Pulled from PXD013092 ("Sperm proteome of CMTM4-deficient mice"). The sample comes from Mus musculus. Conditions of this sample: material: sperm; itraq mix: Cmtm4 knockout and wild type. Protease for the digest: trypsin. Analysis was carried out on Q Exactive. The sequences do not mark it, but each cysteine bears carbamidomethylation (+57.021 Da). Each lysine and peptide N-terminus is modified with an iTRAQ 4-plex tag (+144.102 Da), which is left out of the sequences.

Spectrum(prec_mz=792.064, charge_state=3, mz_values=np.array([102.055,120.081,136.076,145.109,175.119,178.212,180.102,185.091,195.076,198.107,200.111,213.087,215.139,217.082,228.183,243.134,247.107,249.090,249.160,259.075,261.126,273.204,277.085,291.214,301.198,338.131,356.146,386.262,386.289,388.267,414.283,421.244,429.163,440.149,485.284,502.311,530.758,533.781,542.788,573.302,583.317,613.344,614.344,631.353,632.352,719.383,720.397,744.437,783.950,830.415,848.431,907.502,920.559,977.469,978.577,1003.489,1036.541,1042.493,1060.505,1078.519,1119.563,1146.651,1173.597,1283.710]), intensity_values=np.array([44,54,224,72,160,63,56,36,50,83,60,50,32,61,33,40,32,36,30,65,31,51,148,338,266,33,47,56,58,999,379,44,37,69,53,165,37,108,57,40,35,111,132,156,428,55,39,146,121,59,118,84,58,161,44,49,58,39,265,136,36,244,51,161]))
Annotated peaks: 291.214 y1 +K, 388.267 y2 +P, 502.311 y3 +N, 631.353 y4 +E, 744.437 y5 +L, 907.502 y6 +Y, 1036.541 y7 +E, 301.198 b2 +GV, 414.283 b3 +I, 632.352 b4 +W(+31.99), 719.383 b5 +S, 848.431 b6 +E, 977.469 b7 +E, 1078.519 b8 +T, 485.284 y3-NH3, 613.344 y4-H2O, 614.344 b4-H2O, 830.415 b6-H2O, 1060.505 b8-H2O, 1173.597 b9-H2O, 273.204 a2, 386.289 a3, 215.139 int(TL), 217.082 int(SE), 243.134 int(LE), 249.090 int(M(+15.99)E-CO), 259.075 int(M(+15.99)E-H2O), 261.126 int(LM(+15.99)), 277.085 int(M(+15.99)E), 440.149 int(M(+15.99)EY), 102.055 immonium E, 136.076 immonium Y, 145.109 tag ion
Best candidate: GVIW(+31.99)SEETLM(+15.99)EYLENPK
Chance of being right: 90%
Modifications: dioxidation on W4 and oxidation on M10
Formula: C100[13C]6H164N22[15N]2O35S
Monoisotopic mass: 2373.1654 Da
Bonds covered: 14 of 16
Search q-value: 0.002
From protein: Cytochrome c, testis-specific (Cyct, P00015)
Residues: 57-73